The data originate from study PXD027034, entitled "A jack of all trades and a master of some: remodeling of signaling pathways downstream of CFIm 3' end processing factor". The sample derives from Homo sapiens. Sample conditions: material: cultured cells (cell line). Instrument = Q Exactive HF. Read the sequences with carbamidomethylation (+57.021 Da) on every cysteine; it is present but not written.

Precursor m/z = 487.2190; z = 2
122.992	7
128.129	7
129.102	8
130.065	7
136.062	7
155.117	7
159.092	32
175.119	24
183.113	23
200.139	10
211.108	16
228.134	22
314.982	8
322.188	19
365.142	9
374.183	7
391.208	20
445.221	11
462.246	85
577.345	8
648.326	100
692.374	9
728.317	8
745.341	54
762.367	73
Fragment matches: 175.12: y1+, 322.19: y2+, 228.13: b2+, 391.21: y3-H3PO4+, 462.25: y4-H3PO4+, 648.33: y5-H3PO4+, 728.32: y5-H2O+, 365.14: y5-NH3++, 762.37: y6-H3PO4+, 211.11: b2-NH3+, 200.14: a2+, 159.09: Imm-W
Peptide matches:
* INWAS(ph)FR (near certain)
Modifications: phosphorylation on S5; Molecular formula: C42H61N12O13P; Precursor error: +1.6 ppm; Matched intensity: 72%; Bonds covered: 3 of 6; From protein: Coiled-coil domain-containing protein 8 (CCDC8, Q9H0W5); Protein positions: 269-275; Taxon: Homo sapiens; Residues whose order the peaks leave open: I1-N2, W3-S5